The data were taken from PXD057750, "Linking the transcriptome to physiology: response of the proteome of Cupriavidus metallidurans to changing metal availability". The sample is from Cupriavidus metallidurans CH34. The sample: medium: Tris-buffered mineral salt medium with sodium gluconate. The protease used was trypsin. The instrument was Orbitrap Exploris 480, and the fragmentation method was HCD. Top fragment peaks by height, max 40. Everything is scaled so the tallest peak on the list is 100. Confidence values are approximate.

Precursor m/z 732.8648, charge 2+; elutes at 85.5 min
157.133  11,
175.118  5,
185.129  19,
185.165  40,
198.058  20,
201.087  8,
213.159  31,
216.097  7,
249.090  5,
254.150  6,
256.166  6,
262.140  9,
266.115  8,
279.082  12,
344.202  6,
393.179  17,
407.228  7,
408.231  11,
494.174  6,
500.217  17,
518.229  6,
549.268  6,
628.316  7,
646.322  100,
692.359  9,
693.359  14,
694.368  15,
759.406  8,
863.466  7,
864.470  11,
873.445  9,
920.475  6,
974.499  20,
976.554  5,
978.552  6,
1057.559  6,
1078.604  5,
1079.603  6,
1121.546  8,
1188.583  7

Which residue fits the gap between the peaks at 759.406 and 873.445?
Between the peaks lies a gap of 114.039, matching asparagine (N), for which the residue mass is 114.043.

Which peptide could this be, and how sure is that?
{"LVMM(+15.99)TNIPGVMDK": "near certain, 98%"}

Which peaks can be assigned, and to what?
185.17 [a2] | 213.16 [b2] | 216.10 [internal TN] | 249.09 [internal M(+15.99)T] | 254.15 [internal PGV] | 262.14 [y2] | 279.08 [internal MM(+15.99)] | 344.20 [b3] | 393.18 [y3] | 494.17 [internal MM(+15.99)TN] | 500.22 [internal PGVMD] | 549.27 [y5] | 628.32 [y6-H2O] | 646.32 [y6] | 759.41 [y7] | 873.45 [y8] | 974.50 [y9]

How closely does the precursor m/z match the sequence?
Since the calculated m/z is 732.8666, the error works out to -2.4 ppm.

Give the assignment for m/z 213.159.
What appears at m/z 213.159 is b2, namely the first 2 residues (LV), charge 1+.